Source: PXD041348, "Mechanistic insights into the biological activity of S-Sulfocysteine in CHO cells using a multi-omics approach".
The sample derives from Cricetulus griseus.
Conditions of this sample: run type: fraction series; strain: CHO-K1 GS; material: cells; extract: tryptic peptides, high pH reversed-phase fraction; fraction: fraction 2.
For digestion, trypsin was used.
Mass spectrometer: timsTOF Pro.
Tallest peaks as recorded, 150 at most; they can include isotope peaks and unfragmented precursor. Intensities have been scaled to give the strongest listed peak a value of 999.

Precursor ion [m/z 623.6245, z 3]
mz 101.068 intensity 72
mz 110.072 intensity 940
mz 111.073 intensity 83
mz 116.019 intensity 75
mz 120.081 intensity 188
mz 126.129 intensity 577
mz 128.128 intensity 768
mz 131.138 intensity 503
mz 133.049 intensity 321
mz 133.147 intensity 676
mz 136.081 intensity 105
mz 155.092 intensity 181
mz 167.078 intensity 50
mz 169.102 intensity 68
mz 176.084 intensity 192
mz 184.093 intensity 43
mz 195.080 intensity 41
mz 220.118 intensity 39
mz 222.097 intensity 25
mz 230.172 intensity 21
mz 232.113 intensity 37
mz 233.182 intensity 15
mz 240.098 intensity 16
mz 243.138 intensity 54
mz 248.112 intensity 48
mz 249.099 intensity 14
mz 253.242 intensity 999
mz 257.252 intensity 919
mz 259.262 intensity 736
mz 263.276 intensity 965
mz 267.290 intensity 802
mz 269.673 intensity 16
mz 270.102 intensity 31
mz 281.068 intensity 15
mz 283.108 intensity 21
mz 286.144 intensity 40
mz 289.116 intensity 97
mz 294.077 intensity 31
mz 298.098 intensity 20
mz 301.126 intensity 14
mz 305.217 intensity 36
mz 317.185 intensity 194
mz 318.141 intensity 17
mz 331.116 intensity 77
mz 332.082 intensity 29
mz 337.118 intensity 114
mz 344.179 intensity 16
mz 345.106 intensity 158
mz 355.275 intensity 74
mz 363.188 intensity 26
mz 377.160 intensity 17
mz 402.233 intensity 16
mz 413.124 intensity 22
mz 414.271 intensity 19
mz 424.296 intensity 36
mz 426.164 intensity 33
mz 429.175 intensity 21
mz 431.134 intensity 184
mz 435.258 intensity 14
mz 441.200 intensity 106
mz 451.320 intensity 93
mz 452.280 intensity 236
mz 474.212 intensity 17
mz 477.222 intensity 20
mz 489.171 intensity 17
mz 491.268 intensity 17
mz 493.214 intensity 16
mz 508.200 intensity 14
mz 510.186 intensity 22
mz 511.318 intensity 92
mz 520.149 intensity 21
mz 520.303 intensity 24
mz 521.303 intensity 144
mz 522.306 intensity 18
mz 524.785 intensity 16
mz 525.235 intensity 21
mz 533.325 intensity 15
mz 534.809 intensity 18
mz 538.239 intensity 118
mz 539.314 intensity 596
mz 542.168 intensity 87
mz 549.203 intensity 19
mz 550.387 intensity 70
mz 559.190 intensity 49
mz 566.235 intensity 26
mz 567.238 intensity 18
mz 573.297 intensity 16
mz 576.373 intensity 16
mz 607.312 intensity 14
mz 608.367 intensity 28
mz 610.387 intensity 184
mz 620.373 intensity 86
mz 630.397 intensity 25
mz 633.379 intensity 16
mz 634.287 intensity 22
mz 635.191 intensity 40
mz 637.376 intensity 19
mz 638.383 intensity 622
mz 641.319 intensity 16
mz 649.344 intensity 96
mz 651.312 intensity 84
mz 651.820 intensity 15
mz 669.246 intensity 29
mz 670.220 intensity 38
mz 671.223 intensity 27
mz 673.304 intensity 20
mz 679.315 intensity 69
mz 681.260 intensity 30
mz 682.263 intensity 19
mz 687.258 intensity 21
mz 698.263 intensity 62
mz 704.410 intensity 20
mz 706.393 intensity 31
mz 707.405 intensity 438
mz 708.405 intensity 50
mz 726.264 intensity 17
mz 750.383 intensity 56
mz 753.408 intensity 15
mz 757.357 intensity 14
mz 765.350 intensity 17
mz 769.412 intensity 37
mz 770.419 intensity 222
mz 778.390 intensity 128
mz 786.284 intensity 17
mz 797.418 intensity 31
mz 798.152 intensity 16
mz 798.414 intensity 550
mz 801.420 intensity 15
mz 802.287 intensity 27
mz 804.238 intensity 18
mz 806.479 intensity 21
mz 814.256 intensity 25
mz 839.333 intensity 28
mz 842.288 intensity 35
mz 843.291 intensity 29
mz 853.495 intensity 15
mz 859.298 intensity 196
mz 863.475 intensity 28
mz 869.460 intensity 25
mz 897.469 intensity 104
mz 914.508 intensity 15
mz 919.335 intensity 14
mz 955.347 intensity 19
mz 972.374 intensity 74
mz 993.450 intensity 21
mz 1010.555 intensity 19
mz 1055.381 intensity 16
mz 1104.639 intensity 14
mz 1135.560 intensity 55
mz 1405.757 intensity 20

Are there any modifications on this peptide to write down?
Yep: a TMTpro tag on the N-terminus, carbamidomethylation on C4 and carbamidomethylation on C12.

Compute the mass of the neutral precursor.
1867.852 Da, obtained as 3 × (m/z − 1.00728).

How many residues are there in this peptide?
13 residues long.

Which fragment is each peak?
294.077: y2 +C(+57.02)D, 431.134: y3 +H, 559.190: y4 +Q, 687.258: y5 +Q, 802.287: y6 +D, 859.298: y7 +G, 972.374: y8 +L, 452.280: b1 +(+304.21)-F, 539.314: b2 +S, 638.383: b3 +V, 798.414: b4 +C(+57.02), 897.469: b5 +V, 1010.555: b6 +L, 413.124: y3-H2O, 542.168: y4-NH3, 669.246: y5-H2O, 670.220: y5-NH3, 842.288: y7-NH3, 955.347: y8-NH3, 521.303: b2-H2O, 620.373: b3-H2O, 424.296: a1, 511.318: a2, 610.387: a3, 770.419: a4, 429.175: int. GDQQ, 110.072: imm H, 120.081: imm F, 126.129: reporter ion, 128.128: reporter ion, 131.138: reporter ion, 133.147: reporter ion, 522.306: b2-H2O iso1, 671.223: y5-NH3 iso1, 843.291: y7-NH3 iso1

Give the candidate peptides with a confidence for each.
(+304.21)-FSVC(+57.02)VLGDQQHC(+57.02)D - 0.99